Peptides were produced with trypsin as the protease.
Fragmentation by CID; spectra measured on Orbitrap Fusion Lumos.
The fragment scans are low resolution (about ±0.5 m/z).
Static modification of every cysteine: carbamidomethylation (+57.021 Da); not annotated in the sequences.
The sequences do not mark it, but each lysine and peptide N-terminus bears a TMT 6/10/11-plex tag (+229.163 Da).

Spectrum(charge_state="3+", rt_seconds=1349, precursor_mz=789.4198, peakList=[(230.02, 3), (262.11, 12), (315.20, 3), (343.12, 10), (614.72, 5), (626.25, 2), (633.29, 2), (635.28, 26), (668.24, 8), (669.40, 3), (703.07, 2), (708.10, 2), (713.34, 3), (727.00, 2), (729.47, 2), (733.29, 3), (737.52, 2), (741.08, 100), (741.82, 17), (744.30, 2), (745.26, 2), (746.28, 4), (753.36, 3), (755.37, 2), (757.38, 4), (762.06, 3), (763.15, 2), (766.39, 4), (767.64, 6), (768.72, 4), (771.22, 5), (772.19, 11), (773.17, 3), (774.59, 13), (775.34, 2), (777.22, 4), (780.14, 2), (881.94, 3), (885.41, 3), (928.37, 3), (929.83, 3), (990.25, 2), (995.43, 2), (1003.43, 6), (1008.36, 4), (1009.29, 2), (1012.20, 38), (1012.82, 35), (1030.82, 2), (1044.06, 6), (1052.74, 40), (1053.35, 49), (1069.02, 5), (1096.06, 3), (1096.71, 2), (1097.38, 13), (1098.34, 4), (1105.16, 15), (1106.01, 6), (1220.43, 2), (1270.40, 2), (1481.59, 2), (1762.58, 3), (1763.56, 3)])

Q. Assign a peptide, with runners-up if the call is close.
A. LPATTATPDSSKTEMDSR
Probability correct: 99%
Alternatives: n/a

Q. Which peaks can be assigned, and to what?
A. {"y(2)": 262.11, "y(9)²⁺": 635.28, "y(11)": 1481.59, "y(11)²⁺": 741.08, "y(15)²⁺": 928.37, "y(17)²⁺": 1012.20, "b(1)": 343.12, "b(5)": 713.34, "b(7)": 885.41, "b(9)": 1097.38, "b(14)²⁺": 929.83, "b(16)²⁺": 1053.35, "b(17)²⁺": 1096.71, "y(17)-H2O²⁺": 1003.43, "b(6)-H2O": 766.39, "b(16)-H2O²⁺": 1044.06, "a(1)": 315.20, "b(9) M+1": 1098.34}

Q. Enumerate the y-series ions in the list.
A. y2, y9, y11, y15 and y17.

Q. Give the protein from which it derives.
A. SH3 domain-containing kinase-binding protein 1 (SH3KBP1, Q96B97), residues 248 to 265.

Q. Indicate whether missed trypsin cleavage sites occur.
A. The missed-cleavage count is 1, with no cut after K12.

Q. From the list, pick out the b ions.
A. b1, b5, b7, b9, b14, b16 and b17.